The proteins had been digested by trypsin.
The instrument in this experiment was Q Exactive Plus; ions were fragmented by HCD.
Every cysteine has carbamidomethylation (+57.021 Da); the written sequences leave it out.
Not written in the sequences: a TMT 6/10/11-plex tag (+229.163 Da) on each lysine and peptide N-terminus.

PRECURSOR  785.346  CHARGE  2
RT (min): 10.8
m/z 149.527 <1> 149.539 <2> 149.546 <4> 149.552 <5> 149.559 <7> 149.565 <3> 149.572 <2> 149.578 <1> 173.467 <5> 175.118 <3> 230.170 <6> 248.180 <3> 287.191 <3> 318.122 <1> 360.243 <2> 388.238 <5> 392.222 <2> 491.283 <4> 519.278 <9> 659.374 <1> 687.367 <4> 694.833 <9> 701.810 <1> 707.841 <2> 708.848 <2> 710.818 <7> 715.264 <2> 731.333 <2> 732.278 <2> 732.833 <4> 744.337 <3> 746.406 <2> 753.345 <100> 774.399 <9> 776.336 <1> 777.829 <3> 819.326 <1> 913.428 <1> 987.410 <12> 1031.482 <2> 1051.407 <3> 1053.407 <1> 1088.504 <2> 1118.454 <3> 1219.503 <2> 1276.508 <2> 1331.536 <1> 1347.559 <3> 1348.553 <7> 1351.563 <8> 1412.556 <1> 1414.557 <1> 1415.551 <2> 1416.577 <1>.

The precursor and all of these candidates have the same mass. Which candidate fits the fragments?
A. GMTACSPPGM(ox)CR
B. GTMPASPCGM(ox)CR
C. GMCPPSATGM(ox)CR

Pick B, GTMPASPCGM(ox)CR. Matches (b and y ions) = 6 for A, 9 for B and 4 for C.

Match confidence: 99%
Explained peaks:
| m/z | ion |
|---|---|
| 175.118 | y1 |
| 1051.407 | y9 |
| 287.191 | b1 |
| 388.238 | b2 |
| 519.278 | b3 |
| 687.367 | b5 |
| 774.399 | b6 |
| 1031.482 | b8 |
| 1088.504 | b9 |
| 318.122 | y2-NH3 |
| 819.326 | y7-CH4SO |
| 987.410 | y9-CH4SO |
| 1118.454 | y10-CH4SO |
| 1219.503 | y11-CH4SO |
| 360.243 | a2 |
| 491.283 | a3 |
| 659.374 | a5 |
| 746.406 | a6 |
| 753.345 | precursor-CH4SO++ |
| 776.336 | precursor-H2O++ |
| 230.170 | intact tag |